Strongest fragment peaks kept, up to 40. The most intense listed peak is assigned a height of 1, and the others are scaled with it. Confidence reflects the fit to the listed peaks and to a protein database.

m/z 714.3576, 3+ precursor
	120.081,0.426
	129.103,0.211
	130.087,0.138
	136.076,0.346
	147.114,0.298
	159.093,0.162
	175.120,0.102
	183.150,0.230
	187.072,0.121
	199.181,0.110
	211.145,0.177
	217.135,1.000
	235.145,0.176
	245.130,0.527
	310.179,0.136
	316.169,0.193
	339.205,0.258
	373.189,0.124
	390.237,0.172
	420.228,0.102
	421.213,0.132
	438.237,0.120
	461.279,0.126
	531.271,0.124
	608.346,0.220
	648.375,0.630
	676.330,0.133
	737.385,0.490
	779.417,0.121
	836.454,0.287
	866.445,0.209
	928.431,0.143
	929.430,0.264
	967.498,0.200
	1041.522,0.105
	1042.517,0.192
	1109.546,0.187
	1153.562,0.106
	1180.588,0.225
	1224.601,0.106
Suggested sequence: VYGLNEIQAGEMVEFASGVK, probability 99%
PTMs: none
Molecular formula: C95H149N23O31S
Theoretical neutral mass: 2140.0511 Da
Precursor error: -0.0 ppm
Share of listed intensity explained: 45%
Cleavages seen: 10 of 19
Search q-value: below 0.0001
Order taken from the database: V1-E6, I7-Q8, G10-E11, S17-V19
Peak assignments: 120.081 [F immonium], 129.103 [y1-H2O], 130.087 [y1-NH3], 136.076 [Y immonium], 147.114 [y1], 187.072 [GE internal], 235.145 [a2], 245.130 [b2-H2O], 390.237 [y4], 461.279 [y5], 608.346 [y6], 676.330 [b6], 737.385 [y7], 836.454 [y8], 967.498 [y9], 1153.562 [y11], 1224.601 [y12]

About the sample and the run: Digest: trypsin. Fragmentation technique: HCD.